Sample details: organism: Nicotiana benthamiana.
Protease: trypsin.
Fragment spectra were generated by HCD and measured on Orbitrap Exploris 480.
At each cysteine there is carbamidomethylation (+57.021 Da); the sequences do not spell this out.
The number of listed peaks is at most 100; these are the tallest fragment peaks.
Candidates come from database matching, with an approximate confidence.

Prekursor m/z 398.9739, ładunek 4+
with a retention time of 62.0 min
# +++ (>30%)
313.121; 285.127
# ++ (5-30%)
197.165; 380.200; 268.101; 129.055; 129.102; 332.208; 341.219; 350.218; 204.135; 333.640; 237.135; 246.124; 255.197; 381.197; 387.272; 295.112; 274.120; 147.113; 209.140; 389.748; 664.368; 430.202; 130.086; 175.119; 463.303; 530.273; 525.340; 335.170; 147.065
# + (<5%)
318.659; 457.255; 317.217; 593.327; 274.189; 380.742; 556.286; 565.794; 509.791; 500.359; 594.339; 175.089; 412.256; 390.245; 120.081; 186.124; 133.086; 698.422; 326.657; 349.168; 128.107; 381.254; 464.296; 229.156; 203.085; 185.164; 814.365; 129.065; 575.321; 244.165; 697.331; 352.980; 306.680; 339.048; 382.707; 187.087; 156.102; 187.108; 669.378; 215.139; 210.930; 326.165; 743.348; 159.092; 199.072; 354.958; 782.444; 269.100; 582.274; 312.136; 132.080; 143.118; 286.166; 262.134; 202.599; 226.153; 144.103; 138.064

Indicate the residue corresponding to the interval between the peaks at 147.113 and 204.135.
With a residue mass of 57.021, glycine (G) matches the gap of 57.022.

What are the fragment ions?
147.113 = y1 | 204.135 = y2 | 317.217 = y3 | 530.273 = y9²⁺ | 565.794 = y10²⁺ | 237.135 = b2 | 350.218 = b3 | 463.303 = b4 | 509.791 = b9²⁺ | 129.102 = y1-H2O | 130.086 = y1-NH3 | 186.124 = y2-H2O | 187.108 = y2-NH3 | 332.208 = b3-H2O | 209.140 = a2

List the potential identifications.
HVLLAVRNDEELGK
Match confidence: secure

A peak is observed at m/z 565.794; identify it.
At m/z 565.794 the ion is y10²⁺, which denotes the last 10 residues (AVRNDEELGK), charge 2+.

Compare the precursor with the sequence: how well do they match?
Calculated m/z: 398.9743; error: -1.1 ppm.

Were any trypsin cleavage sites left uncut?
After R7; 1 in total.